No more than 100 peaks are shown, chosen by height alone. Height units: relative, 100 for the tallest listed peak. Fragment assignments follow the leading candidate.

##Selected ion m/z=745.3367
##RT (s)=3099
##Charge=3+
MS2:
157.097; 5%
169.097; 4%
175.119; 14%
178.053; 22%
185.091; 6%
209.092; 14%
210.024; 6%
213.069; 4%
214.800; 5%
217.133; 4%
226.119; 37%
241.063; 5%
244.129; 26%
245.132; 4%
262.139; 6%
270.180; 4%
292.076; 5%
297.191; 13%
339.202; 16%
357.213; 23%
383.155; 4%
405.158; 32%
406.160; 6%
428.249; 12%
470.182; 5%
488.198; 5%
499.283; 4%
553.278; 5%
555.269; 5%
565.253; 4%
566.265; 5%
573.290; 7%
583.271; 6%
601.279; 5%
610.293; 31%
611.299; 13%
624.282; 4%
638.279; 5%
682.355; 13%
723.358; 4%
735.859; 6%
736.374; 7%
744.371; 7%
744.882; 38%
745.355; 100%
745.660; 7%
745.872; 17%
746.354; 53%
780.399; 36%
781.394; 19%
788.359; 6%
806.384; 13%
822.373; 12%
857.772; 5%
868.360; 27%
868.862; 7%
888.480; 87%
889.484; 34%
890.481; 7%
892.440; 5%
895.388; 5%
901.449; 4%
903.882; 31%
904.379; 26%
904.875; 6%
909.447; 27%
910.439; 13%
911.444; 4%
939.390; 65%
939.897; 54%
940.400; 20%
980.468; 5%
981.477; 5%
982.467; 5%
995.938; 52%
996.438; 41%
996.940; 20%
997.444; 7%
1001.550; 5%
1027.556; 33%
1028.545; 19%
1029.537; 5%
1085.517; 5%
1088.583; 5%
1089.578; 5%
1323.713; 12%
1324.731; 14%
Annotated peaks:
- y(1), 175.119
- y(5), 610.293
- y(7), 780.399
- y(8), 909.447
- y(15)(2+), 868.360
- y(16)(2+), 903.882
- y(17)(2+), 939.390
- y(18)(2+), 995.938
- b(2), 244.129
- b(3), 357.213
- b(4), 428.249
- b(5), 499.283
- b(2)-18, 226.119
- b(3)-18, 339.202
- b(2) 13C, 245.132
- y(5) 13C, 611.299
- y(15)(2+) 13C, 868.862
- y(16)(2+) 13C, 904.379
- y(16)(2+) 13C2, 904.875
- y(17)(2+) 13C, 939.897
- y(17)(2+) 13C2, 940.400
- y(18)(2+) 13C, 996.438
- y(18)(2+) 13C2, 996.940
- y(18)(2+) 13C3, 997.444
Suggested sequence: DKLAAC(+57.02)LEGNC(+57.02)AEGLGTNYR + a sodium ion in place of a proton (+21.982 Da) (site open)
Confidence: 90%
Close rivals: none
Protein match: Prothrombin (F2, P00734) | Species: Homo sapiens | Neutral mass: 2232.988 Da

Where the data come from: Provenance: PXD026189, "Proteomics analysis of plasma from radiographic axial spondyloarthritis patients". The analysed material came from Homo sapiens. Sample details: material: depleted plasma; treatment: adalimumab; clinical group: axial spondyloarthritis, non-responder. The protease used was trypsin. Analysis was carried out on Q Exactive HF.